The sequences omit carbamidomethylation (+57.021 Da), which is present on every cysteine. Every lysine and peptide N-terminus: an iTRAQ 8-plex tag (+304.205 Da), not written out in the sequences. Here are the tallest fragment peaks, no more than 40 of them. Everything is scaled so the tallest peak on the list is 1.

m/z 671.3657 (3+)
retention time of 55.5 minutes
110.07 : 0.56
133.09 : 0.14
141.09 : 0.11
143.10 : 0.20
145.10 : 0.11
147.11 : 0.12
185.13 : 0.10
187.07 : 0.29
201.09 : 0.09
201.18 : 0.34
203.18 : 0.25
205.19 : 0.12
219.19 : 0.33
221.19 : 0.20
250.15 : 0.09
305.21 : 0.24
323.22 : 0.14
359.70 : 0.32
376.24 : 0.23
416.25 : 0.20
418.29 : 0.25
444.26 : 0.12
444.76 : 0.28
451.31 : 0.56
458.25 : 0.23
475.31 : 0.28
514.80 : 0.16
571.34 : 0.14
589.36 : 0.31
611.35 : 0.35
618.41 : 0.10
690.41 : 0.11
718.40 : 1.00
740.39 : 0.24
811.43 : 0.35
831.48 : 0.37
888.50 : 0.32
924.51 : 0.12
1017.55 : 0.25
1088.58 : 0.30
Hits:
#1 AVNELGEALAECK (confidence 0.99)
Modifications: only the fixed ones; Molecular formula: C72[13C]14H146N22[15N]2O28S; Calculated monoisotopic mass: 2011.0870 Da; Error: -5.8 ppm; Bonds covered: 12 of 12; Observed mass: 2011.075 Da
Peak assignments: 187.07 is internal-GE | 201.09 is internal-EA | 376.24 is b1+ | 451.31 is y1+ | 475.31 is b2+ | 571.34 is b3-H2O+ | 589.36 is b3+ | 611.35 is y2+ | 690.41 is a4+ | 718.40 is b4+ | 740.39 is y3+ | 811.43 is y4+ | 831.48 is b5+ | 888.50 is b6+ | 924.51 is y5+ | 1017.55 is b7+ | 1088.58 is b8+

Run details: The specimen is from Sus scrofa domesticus. Sample details: run type: fraction series; strain: Duroc x Landrace x Large White crossbred; material: longissimus dorsi skeletal muscle; multiplexed diets: control (1.31% lysine), lysine deficiency (0.83% lysine), lysine rescue, pooled reference; fraction: 10. Protein cleavage by trypsin. Precursors were fragmented using HCD; instrument: Orbitrap Fusion.